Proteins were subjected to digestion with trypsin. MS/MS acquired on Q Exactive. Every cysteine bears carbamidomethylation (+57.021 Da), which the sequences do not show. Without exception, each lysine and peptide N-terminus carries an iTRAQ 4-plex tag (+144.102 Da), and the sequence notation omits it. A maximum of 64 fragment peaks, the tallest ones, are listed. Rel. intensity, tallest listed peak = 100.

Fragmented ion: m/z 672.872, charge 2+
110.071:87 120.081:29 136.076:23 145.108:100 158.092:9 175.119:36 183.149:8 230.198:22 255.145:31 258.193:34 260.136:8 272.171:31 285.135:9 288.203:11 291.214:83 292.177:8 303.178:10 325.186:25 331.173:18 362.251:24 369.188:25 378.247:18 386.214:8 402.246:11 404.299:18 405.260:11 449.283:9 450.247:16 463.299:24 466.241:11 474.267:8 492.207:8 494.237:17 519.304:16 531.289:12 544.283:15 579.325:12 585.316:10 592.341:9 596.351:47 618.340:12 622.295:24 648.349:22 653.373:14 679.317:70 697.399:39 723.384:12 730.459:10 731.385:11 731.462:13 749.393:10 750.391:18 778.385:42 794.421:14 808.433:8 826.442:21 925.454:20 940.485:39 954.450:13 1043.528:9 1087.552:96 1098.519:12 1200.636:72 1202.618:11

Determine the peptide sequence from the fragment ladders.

From precursor m/z 672.872 and charge 2+, the neutral mass comes to 1343.729 Da.

y series (read from the C-terminus; start 19.018, water plus a proton):
y1 175.119: +156.101 = R
y2 272.171: +97.052 = P
y3 386.214: +114.043 = N
y5 596.351: +210.137 = a gap that could be L/I + P
y6 697.399: +101.048 = T
y7 826.442: +129.043 = E
y8 940.485: +114.043 = N
y9 1087.552: +147.067 = F
Subtract the last y ion from the whole peptide (MH+): 257.18 = L/I with the terminal +144.10

b series, read from the N-terminus, starting from a proton (1.007):
b1 258.193: +257.186 = L/I with the terminal +144.10
b2 405.260: +147.067 = F
b3 519.304: +114.044 = N
b4 648.349: +129.045 = E
b5 749.393: +101.044 = T

Putting the steps together: LFNET{210.137}NPR. This is not a full sequence. L stands for leucine or isoleucine, which have the same mass.

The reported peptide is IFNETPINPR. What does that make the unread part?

- PI: calculated 210.137, observed 210.137
Total: 1343.732 Da calculated, 1343.729 Da from the precursor.

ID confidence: 99%
Peak identities: {"120.081": "F immonium", "145.108": "cleaved tag", "158.092": "y1-NH3+", "175.119": "y1+", "230.198": "a1+", "255.145": "y2-NH3+", "258.193": "b1+", "272.171": "y2+", "325.186": "int. PIN", "369.188": "y3-NH3+", "386.214": "y3+", "405.260": "b2+", "492.207": "int. FNET", "519.304": "b3+", "544.283": "y9++", "579.325": "y5-NH3+", "596.351": "y5+", "648.349": "b4+", "697.399": "y6+", "731.385": "b5-H2O+", "749.393": "b5+", "808.433": "y7-H2O+", "826.442": "y7+", "940.485": "y8+", "1087.552": "y9+"}